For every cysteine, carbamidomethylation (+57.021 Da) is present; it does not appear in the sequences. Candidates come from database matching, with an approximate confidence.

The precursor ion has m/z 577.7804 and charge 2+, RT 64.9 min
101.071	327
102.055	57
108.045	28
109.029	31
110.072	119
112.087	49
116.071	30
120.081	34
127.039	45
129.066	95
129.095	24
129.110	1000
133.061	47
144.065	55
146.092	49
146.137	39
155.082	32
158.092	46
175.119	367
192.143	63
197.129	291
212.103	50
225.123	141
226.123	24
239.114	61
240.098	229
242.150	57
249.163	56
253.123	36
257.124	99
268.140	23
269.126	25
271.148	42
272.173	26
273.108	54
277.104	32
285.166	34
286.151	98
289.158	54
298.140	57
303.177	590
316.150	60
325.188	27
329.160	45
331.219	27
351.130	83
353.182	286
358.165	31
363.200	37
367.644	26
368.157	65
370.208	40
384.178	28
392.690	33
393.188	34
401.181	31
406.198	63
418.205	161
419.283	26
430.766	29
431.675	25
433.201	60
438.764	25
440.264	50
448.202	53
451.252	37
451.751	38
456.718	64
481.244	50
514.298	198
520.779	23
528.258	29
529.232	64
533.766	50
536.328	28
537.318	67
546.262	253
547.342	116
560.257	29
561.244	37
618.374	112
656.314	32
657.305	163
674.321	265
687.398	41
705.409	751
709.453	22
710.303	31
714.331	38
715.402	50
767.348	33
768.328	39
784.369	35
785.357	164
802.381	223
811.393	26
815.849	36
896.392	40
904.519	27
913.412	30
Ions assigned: imm. Q = 101.071, imm. R-NH3 = 112.087, y1-NH3 = 158.092, y1 = 175.119, a2 = 197.129, b2 = 225.123, y2-H2O = 285.166, y2-NH3 = 286.151, y2 = 303.177, a3 = 325.188, b3 = 353.182, internal-LQQ = 370.208, y6-H2O^2 = 392.690, y3-NH3 = 401.181, y3 = 418.205, y7-H2O^2 = 456.718, b4 = 481.244, y4-H2O = 528.258, y4-NH3 = 529.232, y4 = 546.262, y5-H2O = 656.314, y5 = 674.321, y6-H2O = 784.369, y6-NH3 = 785.357, y6 = 802.381, y7-NH3 = 913.412
Potential peptides:
- [Gln->pyro-Glu]-QLQQQQDQR 99%
Mods: cyclisation to pyroglutamate on the N-terminus
Formula: C46H75N17O18
Bonds covered: 7 of 8
From protein: Bromodomain and WD repeat-containing protein 1 (BRWD1, Q9NSI6)
Protein positions: 661-669
Species: Homo sapiens

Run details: Sample source (organism): Homo sapiens. Conditions of this sample: material: cells; extract: N-terminal peptide enrichment; fraction: high-pH reversed-phase fraction 04. The protease used was trypsin. Setup: Q Exactive, HCD.